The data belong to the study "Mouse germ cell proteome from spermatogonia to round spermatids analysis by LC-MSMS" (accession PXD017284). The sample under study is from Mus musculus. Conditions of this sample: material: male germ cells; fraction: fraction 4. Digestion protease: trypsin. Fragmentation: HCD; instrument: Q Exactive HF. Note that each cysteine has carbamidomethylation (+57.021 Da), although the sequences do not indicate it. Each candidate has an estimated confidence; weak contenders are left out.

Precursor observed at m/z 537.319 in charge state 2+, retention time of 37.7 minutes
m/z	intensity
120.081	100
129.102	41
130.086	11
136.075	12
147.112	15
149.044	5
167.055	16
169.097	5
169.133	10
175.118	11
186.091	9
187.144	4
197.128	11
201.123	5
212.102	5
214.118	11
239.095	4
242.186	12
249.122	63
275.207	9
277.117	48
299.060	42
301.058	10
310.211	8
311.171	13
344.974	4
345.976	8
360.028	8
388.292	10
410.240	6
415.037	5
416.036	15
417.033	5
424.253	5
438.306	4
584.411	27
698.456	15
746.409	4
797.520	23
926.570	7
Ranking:
  FEVNPVLKK	99%
Modifications: none
Matched intensity: 72%
Protein match: CTP synthase 1 (Ctps1, P70698)
Residues: 482-490
Protein's organism: Mus musculus
Precursor neutral mass: 1072.623 Da
Peak assignments:
- 120.08: Imm-F
- 249.12: a2
- 277.12: b2
- 129.10: y1-H2O
- 584.41: y5
- 797.52: y7
- 698.46: y6
- 147.11: y1
- 311.17: internal VNP
- 242.19: internal LK
- 130.09: y1-NH3
- 214.12: internal VN
- 197.13: internal PV
- 169.13: internal PV-CO
- 388.29: y3
- 275.21: y2
- 310.21: internal PVL
- 926.57: y8
- 410.24: internal VNPV
- 212.10: internal NP
- 424.25: internal NPVL
- 438.31: internal PVLK